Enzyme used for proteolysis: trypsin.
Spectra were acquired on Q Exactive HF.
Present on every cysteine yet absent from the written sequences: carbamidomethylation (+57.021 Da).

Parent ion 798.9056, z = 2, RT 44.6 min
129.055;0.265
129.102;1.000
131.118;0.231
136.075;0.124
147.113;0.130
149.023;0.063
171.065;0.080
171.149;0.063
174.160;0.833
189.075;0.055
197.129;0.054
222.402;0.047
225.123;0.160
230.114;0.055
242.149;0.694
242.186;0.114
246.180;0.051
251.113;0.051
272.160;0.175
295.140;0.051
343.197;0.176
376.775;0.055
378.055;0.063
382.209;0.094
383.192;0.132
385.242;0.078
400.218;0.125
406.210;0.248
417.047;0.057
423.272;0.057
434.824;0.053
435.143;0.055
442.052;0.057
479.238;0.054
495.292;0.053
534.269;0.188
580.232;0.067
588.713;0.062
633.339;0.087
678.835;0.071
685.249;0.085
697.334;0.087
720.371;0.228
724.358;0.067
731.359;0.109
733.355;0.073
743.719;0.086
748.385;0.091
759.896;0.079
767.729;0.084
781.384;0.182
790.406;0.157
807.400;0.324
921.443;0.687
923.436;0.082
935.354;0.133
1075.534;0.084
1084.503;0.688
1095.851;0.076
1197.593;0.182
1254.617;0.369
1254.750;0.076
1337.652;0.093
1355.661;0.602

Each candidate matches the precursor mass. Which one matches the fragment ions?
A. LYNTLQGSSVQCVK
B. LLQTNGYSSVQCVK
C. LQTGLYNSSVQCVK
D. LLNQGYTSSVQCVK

LQTGLYNSSVQCVK (C). b and y ions matched to peaks: 8 for A, 8 for B, 16 for C and 8 for D.

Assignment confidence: 99%
Fragment ions: 129.10 -> y1-H2O | 136.08 -> immonium Y | 147.11 -> y1 | 225.12 -> b2-NH3 | 230.11 -> int. QT | 242.15 -> b2 | 246.18 -> y2 | 272.16 -> int. TGL | 343.20 -> b3 | 382.21 -> b4-H2O | 383.19 -> b4-NH3 | 400.22 -> b4 | 406.21 -> y3 | 495.29 -> b5-H2O | 534.27 -> y4 | 633.34 -> y5 | 720.37 -> y6 | 733.36 -> y13-H2O²⁺ | 790.41 -> b7 | 807.40 -> y7 | 921.44 -> y8 | 1084.50 -> y9 | 1197.59 -> y10 | 1254.62 -> y11 | 1337.65 -> y12-H2O | 1355.66 -> y12